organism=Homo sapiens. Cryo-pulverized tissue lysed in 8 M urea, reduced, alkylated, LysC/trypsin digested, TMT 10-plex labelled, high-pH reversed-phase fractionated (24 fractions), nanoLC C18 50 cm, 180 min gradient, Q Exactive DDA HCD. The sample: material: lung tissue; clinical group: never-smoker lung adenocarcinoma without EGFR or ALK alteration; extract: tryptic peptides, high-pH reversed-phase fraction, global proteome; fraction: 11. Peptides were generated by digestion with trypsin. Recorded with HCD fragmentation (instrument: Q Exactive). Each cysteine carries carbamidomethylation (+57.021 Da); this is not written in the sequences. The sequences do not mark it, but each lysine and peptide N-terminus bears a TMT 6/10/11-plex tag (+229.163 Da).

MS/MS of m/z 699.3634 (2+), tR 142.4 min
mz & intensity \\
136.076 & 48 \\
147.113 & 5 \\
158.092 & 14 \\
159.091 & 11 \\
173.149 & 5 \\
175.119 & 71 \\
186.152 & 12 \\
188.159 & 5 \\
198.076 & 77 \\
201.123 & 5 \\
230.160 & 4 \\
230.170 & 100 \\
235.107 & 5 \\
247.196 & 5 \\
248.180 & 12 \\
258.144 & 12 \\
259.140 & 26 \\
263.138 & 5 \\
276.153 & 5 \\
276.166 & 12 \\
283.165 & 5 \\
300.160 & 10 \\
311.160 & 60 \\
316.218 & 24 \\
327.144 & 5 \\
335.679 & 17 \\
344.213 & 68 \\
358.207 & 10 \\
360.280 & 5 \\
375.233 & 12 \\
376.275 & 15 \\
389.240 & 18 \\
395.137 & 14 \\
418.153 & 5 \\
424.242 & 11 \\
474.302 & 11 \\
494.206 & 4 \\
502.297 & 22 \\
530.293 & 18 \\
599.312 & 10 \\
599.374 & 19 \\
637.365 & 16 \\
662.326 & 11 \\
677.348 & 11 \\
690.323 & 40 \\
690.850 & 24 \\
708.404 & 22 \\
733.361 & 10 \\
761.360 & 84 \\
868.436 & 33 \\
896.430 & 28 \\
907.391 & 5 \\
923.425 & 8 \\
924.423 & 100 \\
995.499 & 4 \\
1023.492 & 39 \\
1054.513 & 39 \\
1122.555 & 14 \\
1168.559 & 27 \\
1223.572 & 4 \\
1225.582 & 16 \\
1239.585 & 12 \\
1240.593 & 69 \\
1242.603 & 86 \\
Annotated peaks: 136.076: imm Y, 158.092: y1-NH3, 159.091: imm W, 175.119: y1, 201.123: int VT, 230.170: whole tag, 235.107: int AY, 259.140: y2-NH3, 263.138: int YV, 276.166: y2, 316.218: a1, 344.213: b1, 358.207: y3-NH3, 375.233: y3, 395.137: int CAY, 418.153: int WCA, 474.302: y4, 494.206: int CAYV, 502.297: a2, 530.293: b2, 637.365: y5, 662.326: a3, 690.323: b3, 690.850: precursor-NH3^2, 708.404: y6, 733.361: a4, 761.360: b4, 868.436: y7, 896.430: a5, 907.391: b5-NH3, 924.423: b5, 995.499: a6, 1023.492: b6, 1054.513: y8, 1122.555: b7
Top candidate: NWCAYVVTR
Chance of being right: 99%
PTMs: only the fixed ones
Chemical formula: C60[13C]4H97N16[15N]O16S
Theoretical neutral mass: 1396.7124 Da
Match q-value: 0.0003
Precursor neutral mass: 1396.712 Da
Residues the ladder does not order: none